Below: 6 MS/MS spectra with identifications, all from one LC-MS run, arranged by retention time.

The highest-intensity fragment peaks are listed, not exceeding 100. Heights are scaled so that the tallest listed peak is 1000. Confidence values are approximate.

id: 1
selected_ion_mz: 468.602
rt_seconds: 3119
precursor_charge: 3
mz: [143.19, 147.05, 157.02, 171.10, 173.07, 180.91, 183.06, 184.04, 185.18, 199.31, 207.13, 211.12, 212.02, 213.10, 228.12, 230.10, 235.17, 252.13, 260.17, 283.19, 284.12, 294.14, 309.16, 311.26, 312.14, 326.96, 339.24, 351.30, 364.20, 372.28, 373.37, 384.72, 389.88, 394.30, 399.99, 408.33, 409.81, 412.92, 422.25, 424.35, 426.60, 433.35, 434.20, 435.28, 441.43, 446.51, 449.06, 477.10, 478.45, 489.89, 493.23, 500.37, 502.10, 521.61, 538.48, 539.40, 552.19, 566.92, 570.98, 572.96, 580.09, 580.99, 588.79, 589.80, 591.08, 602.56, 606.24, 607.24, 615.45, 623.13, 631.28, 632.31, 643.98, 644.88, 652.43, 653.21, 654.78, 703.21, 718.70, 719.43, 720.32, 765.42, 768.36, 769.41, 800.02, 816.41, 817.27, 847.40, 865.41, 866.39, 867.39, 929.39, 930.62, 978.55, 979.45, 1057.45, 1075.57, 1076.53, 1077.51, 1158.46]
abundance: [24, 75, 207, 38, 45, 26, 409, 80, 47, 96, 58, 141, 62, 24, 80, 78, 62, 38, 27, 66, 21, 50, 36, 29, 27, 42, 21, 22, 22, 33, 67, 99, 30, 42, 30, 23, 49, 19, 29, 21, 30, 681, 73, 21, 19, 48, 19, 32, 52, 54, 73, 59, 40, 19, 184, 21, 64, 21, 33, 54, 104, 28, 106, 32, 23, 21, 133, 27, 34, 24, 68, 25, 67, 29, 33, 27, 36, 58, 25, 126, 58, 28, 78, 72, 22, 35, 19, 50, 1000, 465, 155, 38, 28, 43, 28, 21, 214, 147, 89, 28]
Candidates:
* VGATPIPHEELLK | near certain
Elemental formula: C64H106N16O19
Calculated monoisotopic mass: 1402.7820 Da
Matched intensity: 48%
Cleavages seen: 9 of 12
Protein's organism: Filifactor alocis
Matched peaks:
  147.05 y1 +K
  260.17 y2 +L
  631.28 y5 +EEL
  768.36 y6 +H
  384.72 y6 2+
  865.41 y7 +P
  433.35 y7 2+
  978.55 y8 +I
  1075.57 y9 +P
  538.48 y9 2+
  588.79 y10 2+ +T
  157.02 b2 +VG
  228.12 b3 +A
  580.09 y10-H2O 2+ or y10-NH3 2+
  632.31 y5 isotope
  866.39 y7 isotope
  979.45 y8 isotope
  1076.53 y9 isotope

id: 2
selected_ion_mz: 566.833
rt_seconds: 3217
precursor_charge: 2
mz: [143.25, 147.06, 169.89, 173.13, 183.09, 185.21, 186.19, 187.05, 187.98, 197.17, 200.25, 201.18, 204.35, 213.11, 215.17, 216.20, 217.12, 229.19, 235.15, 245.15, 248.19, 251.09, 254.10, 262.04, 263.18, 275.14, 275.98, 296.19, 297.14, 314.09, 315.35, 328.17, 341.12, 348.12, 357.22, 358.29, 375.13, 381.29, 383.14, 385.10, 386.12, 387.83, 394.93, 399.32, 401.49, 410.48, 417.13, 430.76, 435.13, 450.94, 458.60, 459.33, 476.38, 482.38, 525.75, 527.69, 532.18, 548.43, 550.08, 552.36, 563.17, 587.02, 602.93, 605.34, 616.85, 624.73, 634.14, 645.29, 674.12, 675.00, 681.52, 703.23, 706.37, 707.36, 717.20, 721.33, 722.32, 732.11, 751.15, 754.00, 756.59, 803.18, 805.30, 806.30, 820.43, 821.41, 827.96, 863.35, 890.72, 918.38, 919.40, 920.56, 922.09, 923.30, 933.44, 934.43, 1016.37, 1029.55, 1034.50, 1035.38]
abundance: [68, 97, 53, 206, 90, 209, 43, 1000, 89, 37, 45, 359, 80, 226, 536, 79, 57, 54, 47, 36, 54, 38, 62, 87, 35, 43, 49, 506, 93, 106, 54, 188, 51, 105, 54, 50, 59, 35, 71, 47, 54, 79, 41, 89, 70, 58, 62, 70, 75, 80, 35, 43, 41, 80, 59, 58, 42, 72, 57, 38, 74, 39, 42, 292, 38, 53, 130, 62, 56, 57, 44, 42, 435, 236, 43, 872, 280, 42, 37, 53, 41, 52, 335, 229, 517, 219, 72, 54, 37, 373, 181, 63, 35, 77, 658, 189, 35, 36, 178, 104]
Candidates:
* TIIVTGLSGSGK | near certain
Elemental formula: C49H89N13O17
Calculated monoisotopic mass: 1131.6499 Da
Matched intensity: 32%
Cleavages seen: 7 of 11
Protein's organism: Filifactor alocis
Matched peaks:
  147.06 y1 +K
  348.12 y4 +GSG
  435.13 y5 +S
  605.34 y7 +GL
  706.37 y8 +T
  805.30 y9 +V
  918.38 y10 +I
  215.17 b2 +TI
  328.17 b3 +I
  417.13 y5-H2O
  450.94 y10-H2O 2+
  197.17 b2-H2O
  187.05 a2
  399.32 a4
  707.36 y8 isotope
  919.40 y10 isotope

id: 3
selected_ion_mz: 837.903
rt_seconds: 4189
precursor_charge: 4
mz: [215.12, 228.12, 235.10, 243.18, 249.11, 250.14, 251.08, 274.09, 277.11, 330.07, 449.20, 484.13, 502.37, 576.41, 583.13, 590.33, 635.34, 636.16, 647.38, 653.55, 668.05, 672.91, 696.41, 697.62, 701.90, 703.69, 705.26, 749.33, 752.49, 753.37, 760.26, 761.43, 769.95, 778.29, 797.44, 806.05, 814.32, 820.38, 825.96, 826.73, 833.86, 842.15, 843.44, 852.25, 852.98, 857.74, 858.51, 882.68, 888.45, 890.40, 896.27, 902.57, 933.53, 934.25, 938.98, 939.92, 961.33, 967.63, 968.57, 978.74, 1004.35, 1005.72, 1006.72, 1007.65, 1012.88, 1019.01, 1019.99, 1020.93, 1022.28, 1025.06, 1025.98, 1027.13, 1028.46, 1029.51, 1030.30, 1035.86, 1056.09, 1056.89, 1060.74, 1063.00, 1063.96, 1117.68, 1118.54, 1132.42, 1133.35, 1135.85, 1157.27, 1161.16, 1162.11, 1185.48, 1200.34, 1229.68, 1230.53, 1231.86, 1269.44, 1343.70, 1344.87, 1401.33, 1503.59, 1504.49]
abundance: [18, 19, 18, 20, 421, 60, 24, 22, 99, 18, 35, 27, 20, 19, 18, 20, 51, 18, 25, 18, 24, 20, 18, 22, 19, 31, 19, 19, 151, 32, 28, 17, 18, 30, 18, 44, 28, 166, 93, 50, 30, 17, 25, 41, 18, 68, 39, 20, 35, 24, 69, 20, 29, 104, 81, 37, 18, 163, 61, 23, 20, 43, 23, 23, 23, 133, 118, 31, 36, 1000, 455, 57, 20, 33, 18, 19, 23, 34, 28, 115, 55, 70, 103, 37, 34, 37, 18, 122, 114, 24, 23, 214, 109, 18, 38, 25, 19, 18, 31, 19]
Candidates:
* YLGDTIDIHSGGQDLIFPHHENEIAQSEGR | near certain
Elemental formula: C145H218N42O50
Calculated monoisotopic mass: 3347.5807 Da
Matched intensity: 53%
Cleavages seen: 18 of 29
Protein's organism: Filifactor alocis
Matched peaks:
  647.38 y6
  502.37 y9 2+ +NEI
  1132.42 y10 +E
  1269.44 y11 +H
  1503.59 y13 +PH
  752.49 y13 2+
  825.96 y14 2+ +F
  882.68 y15 2+ +I
  938.98 y16 2+ +L
  1060.74 y18 2+ +QD
  1117.68 y20 2+ +GG
  1161.16 y21 2+ +S
  820.38 y22 3+ +H
  1343.70 y24 2+ +DI
  934.25 y25 3+ +I
  967.63 y26 3+ +T
  1025.06 y28 3+ +GD
  1063.00 y29 3+ +L
  277.11 b2 +YL
  449.20 b4 +GD
  778.29 b7 +TID
  1028.46 b9 +IH
  1019.01 y28-H2O 3+
  249.11 a2
  1229.68 y22 2+ or b12
  1504.49 y13 isotope

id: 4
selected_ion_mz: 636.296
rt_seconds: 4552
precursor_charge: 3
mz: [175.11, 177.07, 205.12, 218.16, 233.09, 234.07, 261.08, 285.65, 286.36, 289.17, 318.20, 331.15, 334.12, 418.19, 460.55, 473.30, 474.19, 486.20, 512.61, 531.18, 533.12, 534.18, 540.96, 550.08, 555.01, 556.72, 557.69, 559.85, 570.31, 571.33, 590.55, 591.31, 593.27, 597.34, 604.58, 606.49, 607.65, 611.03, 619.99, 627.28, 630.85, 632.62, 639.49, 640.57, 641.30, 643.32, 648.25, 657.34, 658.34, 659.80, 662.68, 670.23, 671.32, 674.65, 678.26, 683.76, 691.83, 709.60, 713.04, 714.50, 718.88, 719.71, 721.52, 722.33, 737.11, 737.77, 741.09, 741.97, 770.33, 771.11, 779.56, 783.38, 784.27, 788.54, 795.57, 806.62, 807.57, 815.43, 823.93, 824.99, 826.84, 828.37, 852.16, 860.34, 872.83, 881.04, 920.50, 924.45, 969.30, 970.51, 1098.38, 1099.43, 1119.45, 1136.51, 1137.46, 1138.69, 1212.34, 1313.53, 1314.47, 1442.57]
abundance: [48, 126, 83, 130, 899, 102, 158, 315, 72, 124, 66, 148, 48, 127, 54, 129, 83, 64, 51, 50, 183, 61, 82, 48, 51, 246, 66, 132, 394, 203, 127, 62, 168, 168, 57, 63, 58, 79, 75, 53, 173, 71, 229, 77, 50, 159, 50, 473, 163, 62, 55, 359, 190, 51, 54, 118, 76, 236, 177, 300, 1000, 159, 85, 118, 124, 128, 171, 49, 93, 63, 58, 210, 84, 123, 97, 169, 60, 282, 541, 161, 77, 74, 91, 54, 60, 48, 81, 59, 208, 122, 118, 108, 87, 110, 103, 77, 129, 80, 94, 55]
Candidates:
* FIGFETNEWLHDENR | near certain
Elemental formula: C86H119N23O27
Calculated monoisotopic mass: 1905.8646 Da
Matched intensity: 30%
Cleavages seen: 13 of 14
Protein's organism: Filifactor alocis
Matched peaks:
  175.11 y1 +R
  289.17 y2 +N
  418.19 y3 +E
  533.12 y4 +D
  670.23 y5 +H
  783.38 y6 +L
  969.30 y7 +W
  1098.38 y8 +E
  1212.34 y9 +N
  1313.53 y10 +T
  657.34 y10 2+
  1442.57 y11 +E
  795.57 y12 2+ +F
  823.93 y13 2+ +G
  261.08 b2 +FI
  318.20 b3 +G
  648.25 y10-H2O 2+
  233.09 a2
  534.18 y4 isotope
  671.32 y5 isotope
  784.27 y6 isotope

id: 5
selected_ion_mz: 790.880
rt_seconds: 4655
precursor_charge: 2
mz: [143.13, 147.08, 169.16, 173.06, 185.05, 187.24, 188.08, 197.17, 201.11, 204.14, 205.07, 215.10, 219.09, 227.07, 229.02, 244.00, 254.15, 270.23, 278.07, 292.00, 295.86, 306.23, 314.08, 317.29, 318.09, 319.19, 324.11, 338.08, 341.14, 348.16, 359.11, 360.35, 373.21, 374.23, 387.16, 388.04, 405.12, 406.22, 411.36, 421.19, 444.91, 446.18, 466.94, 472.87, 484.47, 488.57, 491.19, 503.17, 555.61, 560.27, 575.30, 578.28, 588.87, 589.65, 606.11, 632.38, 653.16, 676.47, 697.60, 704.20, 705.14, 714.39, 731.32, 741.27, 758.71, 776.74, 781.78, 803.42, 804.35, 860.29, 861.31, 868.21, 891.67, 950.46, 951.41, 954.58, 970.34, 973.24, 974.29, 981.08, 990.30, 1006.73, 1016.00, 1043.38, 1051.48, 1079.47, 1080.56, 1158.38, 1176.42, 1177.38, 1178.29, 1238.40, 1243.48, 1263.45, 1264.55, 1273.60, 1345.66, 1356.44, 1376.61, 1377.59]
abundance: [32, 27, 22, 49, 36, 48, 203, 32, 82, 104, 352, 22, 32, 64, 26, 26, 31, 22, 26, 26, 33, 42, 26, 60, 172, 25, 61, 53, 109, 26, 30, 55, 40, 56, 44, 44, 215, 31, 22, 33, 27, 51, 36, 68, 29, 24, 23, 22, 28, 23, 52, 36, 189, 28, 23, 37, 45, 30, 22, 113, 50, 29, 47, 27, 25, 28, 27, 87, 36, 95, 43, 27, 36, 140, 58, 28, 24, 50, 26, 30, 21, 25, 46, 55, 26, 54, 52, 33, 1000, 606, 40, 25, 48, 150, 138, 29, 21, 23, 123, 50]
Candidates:
* GM(+15.99)LSPEFVEEELGK | near certain
Elemental formula: C69H109N15O25S
Calculated monoisotopic mass: 1579.7440 Da
Matched intensity: 55%
Cleavages seen: 12 of 13
Protein's organism: Filifactor alocis
Matched peaks:
  147.08 y1 +K
  204.14 y2 +G
  317.29 y3 +L
  446.18 y4 +E
  575.30 y5 +E
  704.20 y6 +E
  803.42 y7 +V
  950.46 y8 +F
  1079.47 y9 +E
  1176.42 y10 +P
  588.87 y10 2+
  1263.45 y11 +S
  1376.61 y12 +L
  205.07 b2 +GM(+15.99)
  318.09 b3 +L
  405.12 b4 +S
  1377.59 b12
  387.16 b4-H2O
  406.22 b4 isotope
  705.14 y6 isotope
  804.35 y7 isotope
  951.41 y8 isotope
  1177.38 y10 isotope

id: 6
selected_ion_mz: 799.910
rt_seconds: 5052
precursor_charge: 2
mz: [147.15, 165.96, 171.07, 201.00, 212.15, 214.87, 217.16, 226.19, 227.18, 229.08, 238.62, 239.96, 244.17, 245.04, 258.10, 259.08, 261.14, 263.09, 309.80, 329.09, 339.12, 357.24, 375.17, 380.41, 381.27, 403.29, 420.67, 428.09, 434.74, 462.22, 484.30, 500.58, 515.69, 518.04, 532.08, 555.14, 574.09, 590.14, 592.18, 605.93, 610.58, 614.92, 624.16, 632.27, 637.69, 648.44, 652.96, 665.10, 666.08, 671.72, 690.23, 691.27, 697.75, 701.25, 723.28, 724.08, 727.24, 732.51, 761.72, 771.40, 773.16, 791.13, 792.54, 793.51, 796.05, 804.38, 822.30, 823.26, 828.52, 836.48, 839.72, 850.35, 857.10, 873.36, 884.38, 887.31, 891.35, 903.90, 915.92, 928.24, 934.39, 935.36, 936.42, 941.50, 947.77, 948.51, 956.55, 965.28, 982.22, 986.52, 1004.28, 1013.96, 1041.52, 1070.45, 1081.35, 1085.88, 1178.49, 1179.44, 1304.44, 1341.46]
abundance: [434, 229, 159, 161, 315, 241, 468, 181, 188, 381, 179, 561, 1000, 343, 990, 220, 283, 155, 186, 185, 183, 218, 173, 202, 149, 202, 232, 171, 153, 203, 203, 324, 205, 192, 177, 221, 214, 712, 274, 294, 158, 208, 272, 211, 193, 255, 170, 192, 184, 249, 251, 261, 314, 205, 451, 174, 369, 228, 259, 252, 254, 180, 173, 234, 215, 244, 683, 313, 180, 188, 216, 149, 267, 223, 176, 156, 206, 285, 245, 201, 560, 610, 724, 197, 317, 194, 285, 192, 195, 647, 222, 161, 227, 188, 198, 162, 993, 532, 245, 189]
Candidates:
* EQYPFYTDVVIPK | near certain
Elemental formula: C77H111N15O22
Calculated monoisotopic mass: 1597.8028 Da
Matched intensity: 21%
Cleavages seen: 7 of 12
Protein's organism: Filifactor alocis
Matched peaks:
  147.15 y1 +K
  244.17 y2 +P
  357.24 y3 +I
  771.40 y7
  934.39 y8 +Y
  1178.49 y10 +PF
  590.14 y10 2+
  258.10 b2 +EQ
  226.19 y2-H2O
  791.13 precursor-H2O 2+
  1179.44 y10 isotope

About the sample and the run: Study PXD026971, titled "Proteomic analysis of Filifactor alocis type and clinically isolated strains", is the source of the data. Source species: Filifactor alocis. Experimental condition: material: cells; medium: fastidious anaerobe agar; time: 3 days; extract: tryptic digest (PreOmics iST). The digesting enzyme was trypsin. MS instrument: Orbitrap Fusion | fragmentation: HCD. Fragments were measured at unit resolution, so match them within 0.5 m/z.